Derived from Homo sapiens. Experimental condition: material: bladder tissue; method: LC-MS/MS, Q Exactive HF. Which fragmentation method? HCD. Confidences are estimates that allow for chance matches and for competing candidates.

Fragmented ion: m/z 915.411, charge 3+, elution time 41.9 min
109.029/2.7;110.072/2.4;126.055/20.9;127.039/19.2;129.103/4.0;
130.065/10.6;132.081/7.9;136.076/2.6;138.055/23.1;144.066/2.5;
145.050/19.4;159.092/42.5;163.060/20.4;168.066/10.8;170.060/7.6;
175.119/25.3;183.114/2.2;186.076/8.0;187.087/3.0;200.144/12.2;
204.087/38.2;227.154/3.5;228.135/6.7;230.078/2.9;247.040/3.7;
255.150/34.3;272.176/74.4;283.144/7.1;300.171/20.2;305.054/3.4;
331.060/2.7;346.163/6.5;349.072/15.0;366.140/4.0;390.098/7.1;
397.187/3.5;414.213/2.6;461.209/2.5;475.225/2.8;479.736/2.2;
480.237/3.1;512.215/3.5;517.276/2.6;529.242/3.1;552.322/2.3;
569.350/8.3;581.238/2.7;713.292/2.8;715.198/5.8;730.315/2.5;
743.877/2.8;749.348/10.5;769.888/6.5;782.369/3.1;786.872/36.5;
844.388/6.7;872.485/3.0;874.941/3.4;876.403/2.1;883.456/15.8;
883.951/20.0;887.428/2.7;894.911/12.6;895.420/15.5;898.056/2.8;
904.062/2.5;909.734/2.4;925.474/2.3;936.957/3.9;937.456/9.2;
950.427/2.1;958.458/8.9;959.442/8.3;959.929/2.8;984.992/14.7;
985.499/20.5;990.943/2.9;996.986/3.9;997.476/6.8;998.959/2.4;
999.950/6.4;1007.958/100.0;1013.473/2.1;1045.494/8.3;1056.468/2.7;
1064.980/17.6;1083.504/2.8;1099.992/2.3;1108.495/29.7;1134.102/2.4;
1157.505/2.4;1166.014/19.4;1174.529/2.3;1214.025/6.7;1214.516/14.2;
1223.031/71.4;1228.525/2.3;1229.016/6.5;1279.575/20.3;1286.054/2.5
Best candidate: WLNDSNPETDNRQESPSQENIDR
Confidence in the match: secure, 99%
PTMs: none; Formula: C111H170N36O46; Explained intensity: 54%; Bond coverage: 15 of 22; Source protein: NEDD8 ultimate buster 1 (NUB1, Q9Y5A7); Observed mass: 2743.211 Da; Residues whose order the peaks leave open: N11-Q13, P16-E19, N20-D22
What each peak is:
- 159.09: immonium W
- 175.12: y1
- 228.14: internal-LN
- 230.08: internal-ND
- 272.18: a2
- 300.17: b2
- 397.19: b3-NH3
- 414.21: b3
- 479.74: y8^2
- 512.22: b4-NH3
- 517.28: y4
- 529.24: b4
- 713.29: b6-NH3
- 730.32: b6
- 786.87: y13^2
- 844.39: y14^2
- 894.91: y15^2
- 895.42: y15^2+i
- 909.73: precursor-NH3^3
- 950.43: y16-H2O^2
- 958.46: y8
- 959.44: y16^2
- 998.96: y17-H2O^2
- 1007.96: y17^2
- 1045.49: y9
- 1056.47: y18-NH3^2
- 1064.98: y18^2
- 1099.99: y19-NH3^2
- 1108.50: y19^2
- 1157.51: y10-NH3
- 1166.01: y20^2
- 1174.53: y10
- 1214.03: y21-H2O^2
- 1214.52: y21-NH3^2
- 1223.03: y21^2
- 1279.58: y22^2